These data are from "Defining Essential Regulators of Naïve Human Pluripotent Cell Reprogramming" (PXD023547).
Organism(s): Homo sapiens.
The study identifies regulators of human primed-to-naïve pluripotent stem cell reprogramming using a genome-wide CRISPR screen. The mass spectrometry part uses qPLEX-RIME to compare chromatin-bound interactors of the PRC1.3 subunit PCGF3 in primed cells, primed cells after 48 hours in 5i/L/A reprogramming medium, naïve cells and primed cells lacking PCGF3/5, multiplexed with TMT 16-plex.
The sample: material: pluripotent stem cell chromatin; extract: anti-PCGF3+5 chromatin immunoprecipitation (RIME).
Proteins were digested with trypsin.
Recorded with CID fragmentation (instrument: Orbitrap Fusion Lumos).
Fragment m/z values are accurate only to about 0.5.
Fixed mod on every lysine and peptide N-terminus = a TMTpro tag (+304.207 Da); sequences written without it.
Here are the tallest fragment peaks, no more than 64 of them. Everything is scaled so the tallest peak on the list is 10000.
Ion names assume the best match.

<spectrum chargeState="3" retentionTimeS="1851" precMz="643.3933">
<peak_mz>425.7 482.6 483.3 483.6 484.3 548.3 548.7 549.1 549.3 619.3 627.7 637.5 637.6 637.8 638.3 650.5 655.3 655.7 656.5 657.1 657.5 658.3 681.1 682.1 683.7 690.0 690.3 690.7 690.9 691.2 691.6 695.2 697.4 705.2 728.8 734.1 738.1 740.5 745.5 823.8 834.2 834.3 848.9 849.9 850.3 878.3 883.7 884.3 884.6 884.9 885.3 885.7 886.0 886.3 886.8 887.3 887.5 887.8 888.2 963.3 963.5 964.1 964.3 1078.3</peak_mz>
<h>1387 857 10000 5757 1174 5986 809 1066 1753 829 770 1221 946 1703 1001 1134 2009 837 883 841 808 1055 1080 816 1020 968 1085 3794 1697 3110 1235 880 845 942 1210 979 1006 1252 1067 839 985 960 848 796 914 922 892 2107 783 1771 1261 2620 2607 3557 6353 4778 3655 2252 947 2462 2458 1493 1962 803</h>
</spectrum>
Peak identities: nothing assigned
Interpretation: unidentified
Neutral mass: 1927.158 Da